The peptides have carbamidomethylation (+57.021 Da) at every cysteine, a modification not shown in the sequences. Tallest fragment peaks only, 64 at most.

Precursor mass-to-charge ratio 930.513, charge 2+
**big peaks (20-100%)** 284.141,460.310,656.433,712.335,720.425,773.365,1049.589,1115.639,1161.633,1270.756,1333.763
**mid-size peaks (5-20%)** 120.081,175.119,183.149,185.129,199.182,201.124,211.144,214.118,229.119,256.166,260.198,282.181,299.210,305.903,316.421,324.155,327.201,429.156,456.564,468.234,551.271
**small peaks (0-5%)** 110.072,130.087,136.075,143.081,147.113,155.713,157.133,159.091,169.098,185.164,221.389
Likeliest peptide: LAAAAETALDNVLM(+15.99)SILK, probability 0.99
Modifications: oxidation on M14; Chemical formula: C81H142N20O27S; Calculated mass: 1859.0074 Da; Intensity explained: 42%; Bonds covered: 9 of 17; Protein match: Uncharacterized protein (BN1205_082020, B9QF02); Residues: 1664-1681; Taxon: Toxoplasma gondii
Fragment matches:
130.087: y1-NH3
147.113: y1
157.133: a2
185.129: b2
214.118: AAA internal
256.166: b3
260.198: y2
299.210: a4
327.201: b4
460.310: y4
656.433: y6-CH4SO
720.425: y6
1161.633: y10
1333.763: y12

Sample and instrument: Species listed for the study: Homo sapiens and Toxoplasma gondii RH. Conditions of this sample: strain: RH AP2XII-1 mAID / AP2XI-2 mAID; material: infected human foreskin fibroblast cells; genotype: AP2XII-1 and AP2XI-2 conditional double knockdown (auxin-inducible degron); treatment: indole-3-acetic acid (AP2 depletion); time: 48 h; medium: DMEM with 10% fetal bovine serum. Proteolysis: trypsin. The instrument in this experiment was Q Exactive HF.